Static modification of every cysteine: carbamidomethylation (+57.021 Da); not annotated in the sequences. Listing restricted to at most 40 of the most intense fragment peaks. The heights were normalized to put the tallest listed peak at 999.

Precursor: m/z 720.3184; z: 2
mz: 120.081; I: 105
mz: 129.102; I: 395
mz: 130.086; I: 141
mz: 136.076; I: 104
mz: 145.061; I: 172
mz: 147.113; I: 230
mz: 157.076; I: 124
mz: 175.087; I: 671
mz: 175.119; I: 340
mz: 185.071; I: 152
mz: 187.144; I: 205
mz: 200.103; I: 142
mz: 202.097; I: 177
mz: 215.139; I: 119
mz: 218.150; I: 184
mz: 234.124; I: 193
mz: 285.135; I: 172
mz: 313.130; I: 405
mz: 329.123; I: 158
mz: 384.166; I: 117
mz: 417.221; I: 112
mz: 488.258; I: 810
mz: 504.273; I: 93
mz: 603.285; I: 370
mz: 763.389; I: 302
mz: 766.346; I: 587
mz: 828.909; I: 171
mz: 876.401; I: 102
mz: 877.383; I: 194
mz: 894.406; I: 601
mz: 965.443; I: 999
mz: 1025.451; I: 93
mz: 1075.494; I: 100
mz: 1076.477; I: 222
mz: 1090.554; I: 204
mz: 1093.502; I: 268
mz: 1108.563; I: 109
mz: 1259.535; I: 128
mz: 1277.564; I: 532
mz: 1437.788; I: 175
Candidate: GSW[Oxidation]QAQYDANQR - very likely
Modified residues: oxidation on W3; Elemental formula: C60H86N20O22; Matched intensity: 55%; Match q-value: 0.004; Protein's organism: Spodoptera frugiperda; Neutral mass: 1438.622 Da
Peak assignments: y1 = 175.119, y3 = 417.221, y4 = 488.258, y5 = 603.285, y6 = 766.346, y7 = 894.406, y8 = 965.443, y9 = 1093.502, b2 = 145.061, y7-H2O = 876.401, y7-NH3 = 877.383, y9-H2O = 1075.494, y9-NH3 = 1076.477, y10-H2O = 1277.564, b3-H2O = 329.123, int(QA) = 200.103, immonium Y = 136.076

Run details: The study covers Spodoptera frugiperda and Trichoplusia ni. The sample: strain: Sf21; material: cells; extract: tryptic peptides, high pH reversed-phase prefractionated; method: MaxQuant Andromeda peak list, HCD FTMS. The enzyme used for digestion was trypsin. These are deconvoluted peaks, so an ion of higher charge, the precursor included, can appear at its 1+ m/z.